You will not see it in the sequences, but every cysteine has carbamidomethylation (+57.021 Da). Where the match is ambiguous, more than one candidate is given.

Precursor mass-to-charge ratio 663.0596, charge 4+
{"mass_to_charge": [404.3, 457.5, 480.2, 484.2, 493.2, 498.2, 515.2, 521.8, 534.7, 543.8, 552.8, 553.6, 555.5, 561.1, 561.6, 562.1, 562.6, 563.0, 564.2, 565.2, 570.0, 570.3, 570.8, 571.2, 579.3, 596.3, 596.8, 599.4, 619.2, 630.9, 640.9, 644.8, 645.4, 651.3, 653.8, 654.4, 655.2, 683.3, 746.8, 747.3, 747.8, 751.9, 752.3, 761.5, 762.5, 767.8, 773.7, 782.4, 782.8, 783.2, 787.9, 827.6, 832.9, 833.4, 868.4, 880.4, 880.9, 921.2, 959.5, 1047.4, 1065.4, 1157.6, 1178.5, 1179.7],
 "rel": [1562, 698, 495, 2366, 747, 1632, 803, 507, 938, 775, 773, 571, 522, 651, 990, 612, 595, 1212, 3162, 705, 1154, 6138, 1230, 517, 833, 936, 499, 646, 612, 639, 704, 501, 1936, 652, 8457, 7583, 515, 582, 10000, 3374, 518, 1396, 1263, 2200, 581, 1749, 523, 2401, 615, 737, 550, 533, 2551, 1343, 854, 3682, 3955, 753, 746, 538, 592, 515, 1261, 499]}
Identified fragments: 498.2 -> b5-NH3 or y13+++, 515.2 -> b5, 570.3 -> b13-H2O++, 579.3 -> b13++ or y16+++, 596.3 -> y11++, 653.8 -> y12++, 683.3 -> b7, 746.8 -> y13++, 752.3 -> b8-H2O, 782.4 -> y14++, 827.6 -> b9, 832.9 -> y15++, 833.4 -> y7, 868.4 -> y16++, 1157.6 -> b13
Peptide candidates:
* QTTPSPASGSATAWDSSPSAEALHHR: confident
Modifications: none | Elemental formula: C111H169N35O41 | Theoretical neutral mass: 2648.2215 Da | Error: -4.6 ppm | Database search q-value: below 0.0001 | Protein's organism: Prymnesium parvum | Precursor neutral mass: 2648.209 Da | Stretches of unproven order: Q1-S5, P6-A7, S8-G9, S16-S19, A20-R26

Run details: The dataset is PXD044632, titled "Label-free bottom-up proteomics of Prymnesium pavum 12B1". The sample was prepared from Prymnesium parvum. Sample conditions: strain: 12B1; material: lyophilized cell pellet; extract: tryptic peptides (urea/SDS lysate). The proteins were cleaved with trypsin. Data were collected with CID fragmentation on Orbitrap Fusion. Fragments were measured at unit resolution, so match them within 0.5 m/z.